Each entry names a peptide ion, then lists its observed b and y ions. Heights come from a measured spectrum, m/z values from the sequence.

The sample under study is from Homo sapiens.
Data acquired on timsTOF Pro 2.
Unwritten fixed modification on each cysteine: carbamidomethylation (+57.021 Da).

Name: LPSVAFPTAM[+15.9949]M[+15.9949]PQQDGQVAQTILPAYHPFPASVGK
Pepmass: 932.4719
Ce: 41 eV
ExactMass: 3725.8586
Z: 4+
x: [298.176, 390.235, 397.245, 468.282, 558.325, 587.306, 615.350, 635.833, 692.375, 712.403, 799.440, 802.446, 813.451, 863.470, 884.488, 898.988, 939.505, 948.523, 1012.552, 1031.523, 1041.062, 1098.576, 1102.568, 1178.558, 1226.635, 1270.658, 1275.161, 1383.742, 1511.744]
abundance: [485, 524, 593, 711, 294, 632, 662, 794, 676, 431, 338, 549, 279, 799, 466, 662, 108, 618, 328, 446, 745, 667, 495, 588, 431, 544, 1000, 559, 716]
label: ["b3", "y4", "b4", "b5", "y6", "y11++", "b6", "y12++", "y13++", "b7", "y15++", "y8", "b8", "y16++", "b9", "y17++", "y9", "y18++", "y19++", "b10", "y20++", "y21++", "y10", "b11", "y23++", "y12", "y24++", "y13", "b28++"]

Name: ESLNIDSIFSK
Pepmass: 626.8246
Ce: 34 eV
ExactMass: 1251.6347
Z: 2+
x: [381.213, 696.356, 809.440, 923.483, 1036.567]
abundance: [893, 679, 1000, 554, 619]
label: ["y3", "y6", "y7", "y8", "y9"]

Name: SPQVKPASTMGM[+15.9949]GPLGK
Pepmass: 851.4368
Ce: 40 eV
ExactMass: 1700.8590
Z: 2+
x: [313.151, 412.219, 414.271, 471.293, 540.314, 708.404, 806.390, 1162.559, 1231.581]
abundance: [738, 470, 810, 625, 1000, 726, 155, 470, 518]
label: ["b3", "b4", "y4", "y5", "b5", "b7", "y8", "y12", "b12"]

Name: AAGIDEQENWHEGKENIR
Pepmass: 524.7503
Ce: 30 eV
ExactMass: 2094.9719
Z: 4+
x: [358.706, 402.246, 428.214, 491.757, 531.289, 584.797, 626.273, 641.818, 659.383, 706.339, 716.405, 770.369, 814.358, 834.890, 845.448, 892.403, 961.437, 982.506, 1168.586]
abundance: [357, 439, 169, 418, 321, 438, 121, 301, 148, 363, 367, 370, 171, 513, 251, 1000, 203, 357, 255]
label: ["y6++", "y3", "b5", "y8++", "y4", "y9++", "b11++", "y10++", "y5", "y11++", "y6", "y12++", "b8", "y13++", "y7", "y14++", "b17++", "y8", "y9"]

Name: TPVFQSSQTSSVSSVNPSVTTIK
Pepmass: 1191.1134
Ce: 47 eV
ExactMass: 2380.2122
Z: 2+
x: [445.245, 561.361, 745.445, 859.488, 1045.589, 1132.621]
abundance: [73, 1000, 795, 569, 971, 525]
label: ["b4", "y5", "y7", "y8", "y10", "y11"]

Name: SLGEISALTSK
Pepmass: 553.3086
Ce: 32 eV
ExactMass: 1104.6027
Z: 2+
x: [234.145, 335.193, 387.187, 448.277, 500.271, 519.314, 606.346, 719.430, 848.472, 905.494]
abundance: [227, 121, 177, 368, 220, 442, 909, 708, 368, 1000]
label: ["y2", "y3", "b4", "y4", "b5", "y5", "y6", "y7", "y8", "y9"]

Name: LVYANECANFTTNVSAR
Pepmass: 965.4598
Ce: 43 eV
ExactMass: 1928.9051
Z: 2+
x: [432.257, 647.347, 690.346, 895.463, 1483.659]
abundance: [1000, 461, 236, 739, 249]
label: ["y4", "y6", "b6", "y8", "y13"]

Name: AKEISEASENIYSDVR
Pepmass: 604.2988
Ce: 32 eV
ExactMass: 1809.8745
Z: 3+
x: [274.187, 389.214, 442.266, 473.230, 476.246, 529.298, 530.251, 577.278, 586.793, 639.310, 641.799, 658.341, 685.315, 729.378, 752.394, 816.410, 866.437, 870.426, 945.452, 995.479, 1059.495, 1172.579]
abundance: [246, 235, 183, 255, 269, 126, 221, 187, 370, 1000, 194, 191, 127, 229, 226, 211, 397, 40, 225, 87, 166, 160]
label: ["y2", "y3", "b4", "b9++", "y4", "b5", "b10++", "y10++", "b11++", "y5", "y11++", "b6", "y12++", "b7", "y6", "b8", "y7", "y15++", "b9", "y8", "b10", "b11"]

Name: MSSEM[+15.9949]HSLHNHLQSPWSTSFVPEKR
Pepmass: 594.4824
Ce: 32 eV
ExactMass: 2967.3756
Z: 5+
x: [265.158, 303.214, 403.644, 431.743, 432.257, 529.309, 628.378, 654.266, 667.349, 719.249, 774.838, 775.446, 818.354, 862.478, 963.526, 1050.558]
abundance: [203, 199, 369, 296, 272, 1000, 163, 199, 58, 235, 221, 78, 620, 180, 119, 141]
label: ["y4++", "y2", "b7++", "y7++", "y3", "y4", "y5", "b11++", "y11++", "b6", "b13++", "y6", "b14++", "y7", "y8", "y9"]

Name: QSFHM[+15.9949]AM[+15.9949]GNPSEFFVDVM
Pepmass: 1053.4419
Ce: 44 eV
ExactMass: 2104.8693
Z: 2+
x: [610.291, 757.359, 886.401, 1036.397, 1133.450]
abundance: [952, 808, 1000, 448, 760]
label: ["y5", "y6", "y7", "b9", "b10"]

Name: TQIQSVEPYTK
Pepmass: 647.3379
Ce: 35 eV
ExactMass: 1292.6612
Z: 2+
x: [230.114, 343.198, 471.256, 508.277, 637.319, 736.388, 786.399, 823.420, 883.452, 951.478, 1064.562]
abundance: [521, 521, 230, 1000, 489, 380, 508, 598, 377, 259, 297]
label: ["b2", "b3", "b4", "y4", "y5", "y6", "b7", "y7", "b8", "y8", "y9"]

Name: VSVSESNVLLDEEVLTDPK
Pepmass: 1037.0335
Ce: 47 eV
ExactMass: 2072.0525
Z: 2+
x: [244.166, 286.176, 460.240, 502.251, 573.324, 672.393, 703.326, 801.435, 802.394, 915.478, 930.478, 1028.562, 1045.505, 1143.589, 1158.589, 1271.673, 1272.632, 1500.743, 1571.816]
abundance: [1000, 515, 481, 451, 352, 597, 215, 352, 537, 94, 232, 425, 434, 305, 369, 335, 494, 240, 90]
label: ["y2", "b3", "y4", "b5", "y5", "y6", "b7", "y7", "b8", "b9", "y8", "b10", "y9", "b11", "y10", "y11", "b12", "b14", "y14"]

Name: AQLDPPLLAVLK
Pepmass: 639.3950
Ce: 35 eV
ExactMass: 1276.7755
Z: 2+
x: [260.197, 313.187, 428.214, 430.302, 543.386, 656.471, 753.523, 850.576, 965.603, 1018.593, 1078.687]
abundance: [483, 466, 329, 555, 260, 312, 349, 1000, 753, 349, 370]
label: ["y2", "b3", "b4", "y4", "y5", "y6", "y7", "y8", "y9", "b10", "y10"]